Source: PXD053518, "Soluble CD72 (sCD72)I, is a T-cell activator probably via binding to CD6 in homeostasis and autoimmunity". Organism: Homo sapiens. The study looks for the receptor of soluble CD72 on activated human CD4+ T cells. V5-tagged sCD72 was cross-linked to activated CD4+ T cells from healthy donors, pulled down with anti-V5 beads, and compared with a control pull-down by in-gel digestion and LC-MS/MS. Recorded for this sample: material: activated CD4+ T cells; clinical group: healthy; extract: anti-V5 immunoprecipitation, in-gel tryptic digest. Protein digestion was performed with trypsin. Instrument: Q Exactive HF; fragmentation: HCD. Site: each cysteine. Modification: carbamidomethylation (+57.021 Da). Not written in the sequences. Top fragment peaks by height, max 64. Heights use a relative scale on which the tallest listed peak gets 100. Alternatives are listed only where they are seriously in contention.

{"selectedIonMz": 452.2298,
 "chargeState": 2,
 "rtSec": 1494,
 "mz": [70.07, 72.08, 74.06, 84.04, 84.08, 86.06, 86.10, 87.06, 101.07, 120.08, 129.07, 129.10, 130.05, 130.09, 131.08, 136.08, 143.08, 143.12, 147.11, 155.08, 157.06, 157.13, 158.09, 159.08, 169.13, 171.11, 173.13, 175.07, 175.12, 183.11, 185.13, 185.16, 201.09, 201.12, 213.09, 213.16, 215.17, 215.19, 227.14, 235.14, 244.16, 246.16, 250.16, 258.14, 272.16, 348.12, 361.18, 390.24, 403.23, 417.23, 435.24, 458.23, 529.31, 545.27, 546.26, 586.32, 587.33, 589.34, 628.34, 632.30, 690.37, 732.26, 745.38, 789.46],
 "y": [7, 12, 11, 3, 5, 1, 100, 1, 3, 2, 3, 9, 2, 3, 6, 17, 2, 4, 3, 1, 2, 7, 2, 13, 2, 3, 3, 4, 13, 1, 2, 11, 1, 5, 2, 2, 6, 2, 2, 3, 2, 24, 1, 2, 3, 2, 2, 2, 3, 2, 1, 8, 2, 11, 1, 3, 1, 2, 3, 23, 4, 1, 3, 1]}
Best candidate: TGLSSPDAR
Est. probability: 99%
Theoretical neutral mass: 902.4458 Da
Share of listed intensity explained: 65%
Protein: Nuclear factor of activated T-cells, cytoplasmic 2 (NFATC2, Q13469)
Position in protein: 733-741
Species: Homo sapiens
Neutral mass: 902.445 Da
What each peak is:
| m/z | ion |
|---|---|
| 70.07 | imm. P |
| 74.06 | a(1) |
| 86.10 | imm. L/I |
| 131.08 | a(2) |
| 143.12 | internal GL-CO |
| 157.06 | internal SS-H2O |
| 158.09 | y(1)-NH3 |
| 159.08 | b(2) |
| 171.11 | internal GL |
| 173.13 | internal LS-CO |
| 175.07 | internal SS |
| 175.12 | y(1) |
| 183.11 | internal LS-H2O |
| 201.12 | internal LS |
| 213.09 | internal PD |
| 244.16 | a(3) |
| 246.16 | y(2) |
| 258.14 | internal GLS |
| 272.16 | b(3) |
| 361.18 | y(3) |
| 458.23 | y(4) |
| 545.27 | y(5) |
| 632.30 | y(6) |
| 745.38 | y(7) |